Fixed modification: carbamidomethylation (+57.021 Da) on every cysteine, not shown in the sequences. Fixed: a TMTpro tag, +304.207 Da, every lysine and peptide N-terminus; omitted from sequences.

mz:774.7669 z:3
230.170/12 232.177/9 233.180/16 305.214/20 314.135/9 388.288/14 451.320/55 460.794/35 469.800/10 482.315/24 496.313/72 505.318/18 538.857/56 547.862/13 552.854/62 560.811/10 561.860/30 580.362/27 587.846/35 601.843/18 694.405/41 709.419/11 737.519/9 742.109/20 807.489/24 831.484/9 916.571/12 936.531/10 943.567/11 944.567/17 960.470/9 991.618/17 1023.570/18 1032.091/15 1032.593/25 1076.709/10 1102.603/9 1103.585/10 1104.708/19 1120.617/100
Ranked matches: {"KNS[Phospho]AIPSELNEK": "very strong, 99%"}
Modifications: phosphorylation on S3; Molecular formula: C80[13C]21H172N19[15N]6O33P; Calculated mass: 2321.2814 Da; Mass error: -1.1 ppm; Share of listed intensity explained: 63%; Backbone bonds with an ion: 8 of 11; Source protein: Optineurin (OPTN, Q96CV9); Protein positions: 340-351; Organism: Homo sapiens; Observed mass: 2321.279 Da
Labelled peaks:
305.214 tag ion
314.135 int PSE
451.320 y_1
460.794 b_3-H3PO4++
496.313 b_4-H3PO4++
552.854 b_5-H3PO4++
560.811 y_7++
580.362 y_2
601.843 b_5++
694.405 y_3
709.419 b_8-H3PO4++
737.519 b_1
742.109 precursor-H3PO4+++
807.489 y_4
936.531 y_5
991.618 b_4-H3PO4
1023.570 y_6
1102.603 y_7-H2O
1103.585 y_7-NH3
1104.708 b_5-H3PO4
1120.617 y_7

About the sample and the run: Species: Homo sapiens. Sample conditions: strain: HEC-50B; material: cells; time: 12 days culture; extract: phosphopeptides (Fe-NTA enrichment); mixed conditions: wild type and MAPK14 knockout, 2D monolayer and 3D spheroid; fraction: 2. The peptides come from proteins digested with trypsin. For these measurements the instrument was Orbitrap Exploris 480 and fragmentation was done by HCD.